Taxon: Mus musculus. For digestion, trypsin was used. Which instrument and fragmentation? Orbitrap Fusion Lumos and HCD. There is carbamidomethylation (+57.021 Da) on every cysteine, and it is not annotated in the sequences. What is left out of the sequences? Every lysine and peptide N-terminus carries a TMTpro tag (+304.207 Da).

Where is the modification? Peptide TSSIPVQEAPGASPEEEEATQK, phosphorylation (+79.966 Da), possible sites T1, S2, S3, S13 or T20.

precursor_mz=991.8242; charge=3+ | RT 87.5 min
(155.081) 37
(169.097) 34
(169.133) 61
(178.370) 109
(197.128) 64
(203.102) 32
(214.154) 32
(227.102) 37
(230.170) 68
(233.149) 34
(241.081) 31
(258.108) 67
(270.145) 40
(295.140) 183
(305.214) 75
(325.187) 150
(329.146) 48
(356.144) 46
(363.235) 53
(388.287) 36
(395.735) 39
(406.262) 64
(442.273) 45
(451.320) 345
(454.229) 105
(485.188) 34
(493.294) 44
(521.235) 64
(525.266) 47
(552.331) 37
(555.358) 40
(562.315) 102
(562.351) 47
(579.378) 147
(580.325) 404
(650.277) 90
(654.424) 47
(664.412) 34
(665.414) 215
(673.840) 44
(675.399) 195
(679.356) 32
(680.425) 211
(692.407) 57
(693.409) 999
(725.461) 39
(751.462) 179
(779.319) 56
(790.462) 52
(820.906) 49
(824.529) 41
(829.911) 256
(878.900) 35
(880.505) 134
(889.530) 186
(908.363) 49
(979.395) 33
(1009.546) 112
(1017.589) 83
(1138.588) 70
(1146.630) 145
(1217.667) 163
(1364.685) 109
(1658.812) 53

The location is S13: TSSIPVQEAPGAS(ph)PEEEEATQK. Putting the modification on S13 matches y3 at 680.425, y4 at 751.462 and y5 at 880.505; putting it on T20 does not. b3 at 580.325, b4 at 693.409 and b6 at 889.530: consistent with S13, not with S3. Supporting ion data: b3 at 580.325, b4 at 693.409 and b6 at 889.530. Fit: S13, not S2.

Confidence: 99%
Fragment matches: {"155.081": "internal-PG", "169.097": "internal-AP", "169.133": "internal-PV-CO", "197.128": "internal-PV", "227.102": "internal-PE", "258.108": "internal-QE", "305.214": "cleaved tag", "325.187": "internal-PVQ", "329.146": "internal-QEA", "356.144": "internal-PEE", "406.262": "b1", "451.320": "y1", "454.229": "internal-PVQE", "485.188": "internal-PEEE", "493.294": "b2", "525.266": "internal-PVQEA", "552.331": "a3", "562.315": "b3-H2O", "562.351": "y2-NH3", "579.378": "y2", "580.325": "b3", "665.414": "a4", "673.840": "y9-H2O++", "675.399": "b4-H2O", "680.425": "y3", "693.409": "b4", "751.462": "y4", "790.462": "b5", "829.911": "y13-H3PO4++", "878.900": "y13++", "880.505": "y5", "889.530": "b6", "1009.546": "y6", "1017.589": "b7", "1138.588": "y7", "1146.630": "b8", "1217.667": "b9", "1364.685": "y9", "1658.812": "y13-H3PO4"}